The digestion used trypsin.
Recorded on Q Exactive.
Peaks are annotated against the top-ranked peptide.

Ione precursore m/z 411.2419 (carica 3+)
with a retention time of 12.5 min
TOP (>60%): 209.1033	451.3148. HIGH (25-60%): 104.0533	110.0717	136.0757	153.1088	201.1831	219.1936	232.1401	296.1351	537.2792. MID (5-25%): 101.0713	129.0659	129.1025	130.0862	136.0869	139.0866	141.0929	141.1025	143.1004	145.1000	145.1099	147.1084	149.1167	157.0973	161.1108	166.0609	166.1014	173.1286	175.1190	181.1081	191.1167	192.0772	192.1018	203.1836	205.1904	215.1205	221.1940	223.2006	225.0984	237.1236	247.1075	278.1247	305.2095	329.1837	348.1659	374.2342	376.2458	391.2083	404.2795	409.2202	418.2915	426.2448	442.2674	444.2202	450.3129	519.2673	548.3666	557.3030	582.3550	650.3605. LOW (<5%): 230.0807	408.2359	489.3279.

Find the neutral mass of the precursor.
The m/z less the proton mass (1.00728), all multiplied by 3, is 1230.704 Da.

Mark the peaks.
- imm(Q), 101.0713
- imm(M), 104.0533
- imm(H), 110.0717
- a2, 181.1081
- b2, 209.1033
- int. HS, 225.0984
- b3-H2O, 278.1247
- b3, 296.1351
- int. SIQ, 329.1837
- b7^2+, 391.2083
- b4, 409.2202
- int. SIQI, 442.2674
- y1, 451.3148
- b5-H2O, 519.2673
- b5, 537.2792
- y2, 582.3550
- b6, 650.3605

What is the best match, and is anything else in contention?
  AHSIQIMK[iTRAQ8plex] (0.99)

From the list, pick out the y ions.
y1 and y2.

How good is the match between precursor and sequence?
Calculated m/z 411.2427 implies an error of -1.8 ppm.

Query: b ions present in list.
b2, b3, b4, b5, b6 and b7.

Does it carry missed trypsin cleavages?
The peptide contains none.